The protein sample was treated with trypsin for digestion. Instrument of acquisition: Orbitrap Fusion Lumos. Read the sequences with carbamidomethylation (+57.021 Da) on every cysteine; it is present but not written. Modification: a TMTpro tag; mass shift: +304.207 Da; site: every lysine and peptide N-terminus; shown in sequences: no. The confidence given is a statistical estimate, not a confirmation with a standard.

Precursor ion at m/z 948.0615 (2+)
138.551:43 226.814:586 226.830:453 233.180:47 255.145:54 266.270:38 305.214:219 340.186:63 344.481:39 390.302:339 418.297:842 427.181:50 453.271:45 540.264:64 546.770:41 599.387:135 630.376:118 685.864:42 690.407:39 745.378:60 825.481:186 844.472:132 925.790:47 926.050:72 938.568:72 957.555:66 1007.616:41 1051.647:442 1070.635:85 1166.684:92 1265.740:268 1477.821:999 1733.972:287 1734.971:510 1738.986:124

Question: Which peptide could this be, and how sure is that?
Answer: LPDVDLLPELITPR
Match confidence: high
Alternative assignments: none in contention

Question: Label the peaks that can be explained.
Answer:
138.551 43 ?
226.814 586 ?
226.830 453 ?
233.180 47 ?
255.145 54 y2-NH3+
266.270 38 ?
305.214 219 intact tag
340.186 63 int. LPE
344.481 39 ?
390.302 339 a1+
418.297 842 b1+
427.181 50 int. PDVD
453.271 45 int. LLPE
540.264 64 int. PDVDL
546.770 41 ?
599.387 135 y5+
630.376 118 b3+
685.864 42 ?
690.407 39 ?
745.378 60 ?
825.481 186 y7+
844.472 132 b5+
925.790 47 ?
926.050 72 ?
938.568 72 y8+
957.555 66 b6+
1007.616 41 ?
1051.647 442 y9+
1070.635 85 b7+
1166.684 92 y10+
1265.740 268 y11+
1477.821 999 y13+
1733.972 287 ?
1734.971 510 ?
1738.986 124 ?

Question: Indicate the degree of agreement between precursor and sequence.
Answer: Against the calculated m/z of 948.0623, the error is -0.8 ppm.